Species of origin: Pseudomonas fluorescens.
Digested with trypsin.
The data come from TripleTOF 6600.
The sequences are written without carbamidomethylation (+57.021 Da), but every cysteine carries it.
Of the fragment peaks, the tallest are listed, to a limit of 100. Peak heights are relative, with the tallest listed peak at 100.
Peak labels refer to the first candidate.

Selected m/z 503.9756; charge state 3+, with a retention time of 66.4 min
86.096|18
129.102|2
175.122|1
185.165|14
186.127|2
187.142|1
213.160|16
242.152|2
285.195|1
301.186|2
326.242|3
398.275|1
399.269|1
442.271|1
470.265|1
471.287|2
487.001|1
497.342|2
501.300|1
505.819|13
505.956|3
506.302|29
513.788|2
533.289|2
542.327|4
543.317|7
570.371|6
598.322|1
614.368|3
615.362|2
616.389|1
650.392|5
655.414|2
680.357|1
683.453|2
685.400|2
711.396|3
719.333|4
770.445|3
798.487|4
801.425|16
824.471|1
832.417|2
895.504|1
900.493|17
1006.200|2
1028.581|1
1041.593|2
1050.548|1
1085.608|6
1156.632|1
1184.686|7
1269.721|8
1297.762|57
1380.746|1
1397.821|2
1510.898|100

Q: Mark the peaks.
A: 175.122 = y1 +R | 615.362 = y5 | 801.425 = y7 +GE | 900.493 = y8 +V | 1028.581 = y9 +K | 1085.608 = y10 +G | 543.317 = y10++ | 1184.686 = y11 +V | 1297.762 = y12 +L | 213.160 = b2 +LV | 326.242 = b3 +L | 598.322 = y5-NH3 | 185.165 = a2 | 285.195 = internal VGK | 398.275 = internal LVGK | 86.096 = Imm-L/I

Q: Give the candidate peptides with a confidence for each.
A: LVLVGKVGENVNIR (confident)

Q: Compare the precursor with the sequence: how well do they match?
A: Theoretical m/z 503.9752; mass error +0.7 ppm.

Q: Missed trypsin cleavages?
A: 1 altogether: after K6.